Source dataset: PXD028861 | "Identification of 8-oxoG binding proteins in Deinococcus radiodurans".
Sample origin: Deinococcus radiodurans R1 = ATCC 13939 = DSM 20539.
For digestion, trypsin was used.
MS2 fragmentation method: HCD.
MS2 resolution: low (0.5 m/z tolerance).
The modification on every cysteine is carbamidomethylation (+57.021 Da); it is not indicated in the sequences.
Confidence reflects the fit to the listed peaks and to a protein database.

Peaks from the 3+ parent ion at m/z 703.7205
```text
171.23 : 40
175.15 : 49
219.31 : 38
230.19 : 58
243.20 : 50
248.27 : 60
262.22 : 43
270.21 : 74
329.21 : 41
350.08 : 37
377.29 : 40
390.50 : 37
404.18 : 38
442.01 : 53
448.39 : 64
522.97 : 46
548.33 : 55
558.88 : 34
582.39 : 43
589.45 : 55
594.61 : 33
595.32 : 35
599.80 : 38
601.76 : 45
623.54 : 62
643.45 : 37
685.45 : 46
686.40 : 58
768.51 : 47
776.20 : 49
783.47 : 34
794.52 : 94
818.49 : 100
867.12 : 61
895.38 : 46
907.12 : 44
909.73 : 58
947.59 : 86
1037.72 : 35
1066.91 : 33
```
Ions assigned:
y2 +TK: 248.27
y3 +E: 377.29
y5 +FV: 623.54
y7 +GN: 794.52
b2 +LR: 270.21
b9: 909.73
b17++: 867.12
Likeliest peptide: LRPGSVLGEGVHIGNFVETK (99%)
Calculated mass: 2108.1378 Da | Mass error: +0.9 ppm | Intensity explained: 22% | Cleavages seen: 6 of 19 | Source protein: Bifunctional protein GlmU (glmU, Q9RW61) | Species: Deinococcus radiodurans | Precursor neutral mass: 2108.140 Da | Order not shown by the fragments: L1-R2, P3-E9, G10-I13, G14-N15, F16-V17, T19-K20